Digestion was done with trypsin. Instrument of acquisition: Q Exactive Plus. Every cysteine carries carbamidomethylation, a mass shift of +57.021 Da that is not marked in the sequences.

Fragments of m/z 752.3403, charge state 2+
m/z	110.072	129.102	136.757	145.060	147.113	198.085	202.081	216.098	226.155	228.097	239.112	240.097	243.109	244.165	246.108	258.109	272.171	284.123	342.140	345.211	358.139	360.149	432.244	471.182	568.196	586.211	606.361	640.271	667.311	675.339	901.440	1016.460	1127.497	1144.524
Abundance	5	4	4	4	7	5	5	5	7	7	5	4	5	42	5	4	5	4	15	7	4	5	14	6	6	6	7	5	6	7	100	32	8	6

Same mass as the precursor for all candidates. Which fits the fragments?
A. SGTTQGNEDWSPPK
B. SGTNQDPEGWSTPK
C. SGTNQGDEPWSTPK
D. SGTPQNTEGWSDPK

B: SGTNQDPEGWSTPK.

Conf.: firm
Matched peaks: 147.113 is y(1), 244.165 is y(2), 345.211 is y(3), 432.244 is y(4), 675.339 is y(6), 901.440 is y(8), 1016.460 is y(9), 1144.524 is y(10), 145.060 is b(2), 246.108 is b(3), 360.149 is b(4), 129.102 is y(1)-H2O, 226.155 is y(2)-H2O, 1127.497 is y(10)-NH3, 228.097 is b(3)-H2O, 342.140 is b(4)-H2O, 471.182 is b(5)-NH3, 586.211 is b(6)-NH3, 198.085 is internal TN-H2O, 216.098 is internal TN, 243.109 is internal NQ, 284.123 is internal PEG